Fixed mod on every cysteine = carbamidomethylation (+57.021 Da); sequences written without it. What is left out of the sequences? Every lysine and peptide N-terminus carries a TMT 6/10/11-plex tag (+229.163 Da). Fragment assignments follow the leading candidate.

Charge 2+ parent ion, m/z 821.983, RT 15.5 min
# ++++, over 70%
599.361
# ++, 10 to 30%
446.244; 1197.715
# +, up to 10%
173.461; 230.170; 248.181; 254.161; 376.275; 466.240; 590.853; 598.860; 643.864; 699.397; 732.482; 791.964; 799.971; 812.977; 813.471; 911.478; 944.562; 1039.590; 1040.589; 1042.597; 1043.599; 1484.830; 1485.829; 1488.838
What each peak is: 230.170 [tag ion], 254.161 [int(PR)], 376.275 [y1], 446.244 [b2], 466.240 [int(DPRP)], 590.853 [y9-NH3^2], 599.361 [y9^2], 699.397 [b4], 732.482 [y5], 812.977 [prec-H2O^2], 813.471 [prec-NH3^2], 911.478 [b6], 944.562 [y7], 1197.715 [y9]
Putative IDs:
1. TDPRPDAATIK (confidence 0.90)
Modifications: only the fixed ones
Theoretical neutral mass: 1641.9456 Da
Share of listed intensity explained: 84%
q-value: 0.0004

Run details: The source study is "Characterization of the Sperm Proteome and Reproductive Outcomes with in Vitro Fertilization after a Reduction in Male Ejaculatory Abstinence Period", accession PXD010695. Sampled organism(s): Homo sapiens. Digestion protease: trypsin. Tandem mass spectra were obtained on Orbitrap Fusion by means of HCD fragmentation.